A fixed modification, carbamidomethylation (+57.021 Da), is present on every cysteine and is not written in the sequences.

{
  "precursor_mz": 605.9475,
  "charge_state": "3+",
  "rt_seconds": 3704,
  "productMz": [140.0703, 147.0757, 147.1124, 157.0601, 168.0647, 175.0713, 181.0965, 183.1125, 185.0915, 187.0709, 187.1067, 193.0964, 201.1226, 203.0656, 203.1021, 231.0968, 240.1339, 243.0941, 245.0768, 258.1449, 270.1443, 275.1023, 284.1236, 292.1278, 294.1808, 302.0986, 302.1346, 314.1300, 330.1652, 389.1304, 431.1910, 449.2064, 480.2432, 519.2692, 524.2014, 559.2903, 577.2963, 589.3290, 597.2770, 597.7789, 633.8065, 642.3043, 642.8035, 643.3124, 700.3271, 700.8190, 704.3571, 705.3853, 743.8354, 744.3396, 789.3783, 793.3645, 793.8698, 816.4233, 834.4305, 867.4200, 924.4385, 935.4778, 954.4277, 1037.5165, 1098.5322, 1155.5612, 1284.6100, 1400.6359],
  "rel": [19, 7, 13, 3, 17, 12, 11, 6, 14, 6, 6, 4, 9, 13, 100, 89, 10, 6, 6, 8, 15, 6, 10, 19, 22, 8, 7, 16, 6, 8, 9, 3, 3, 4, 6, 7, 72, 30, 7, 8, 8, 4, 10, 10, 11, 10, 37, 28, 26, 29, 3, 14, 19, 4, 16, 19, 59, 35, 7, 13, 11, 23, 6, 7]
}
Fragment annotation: [(147.1124, "y1"), (175.0713, "int. SD-CO"), (187.0709, "int. EG"), (187.1067, "int. VS"), (203.0656, "int. SD"), (203.1021, "a2"), (231.0968, "b2"), (240.1339, "int. EK-H2O"), (245.0768, "int. DE"), (258.1449, "int. EK"), (284.1236, "int. PGE"), (294.1808, "y2"), (302.0986, "int. DEG"), (302.1346, "int. VSD"), (330.1652, "b3"), (389.1304, "int. SDEG"), (431.1910, "int. PGEF"), (480.2432, "y4"), (559.2903, "y5-H2O"), (577.2963, "y5"), (633.8065, "y11-H2O++"), (642.8035, "y11++"), (700.3271, "y12++"), (705.3853, "y6"), (743.8354, "y13++"), (744.3396, "y13++ M+1"), (793.3645, "y14++"), (793.8698, "y14++ M+1"), (816.4233, "y7-H2O"), (834.4305, "y7"), (935.4778, "y8"), (1098.5322, "y9"), (1155.5612, "y10"), (1284.6100, "y11")]
Call: TEVSDEGYTEKPGEFK - high
PTMs: none; Molecular formula: C79H118N18O31; Monoisotopic mass: 1814.8210 Da; Precursor error: -0.2 ppm; Explained intensity: 63%; Backbone bonds with an ion: 13 of 15; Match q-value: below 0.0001; Source protein: Uncharacterized protein (Bd0149, Q6MRD8); Residues: 45-60; Taxon: Bdellovibrio bacteriovorus; Order not fixed by the main ion series: T1-E2, G13-E14

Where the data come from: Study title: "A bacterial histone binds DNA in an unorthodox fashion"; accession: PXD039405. The protease here was trypsin. Note that fragmentation was by HCD.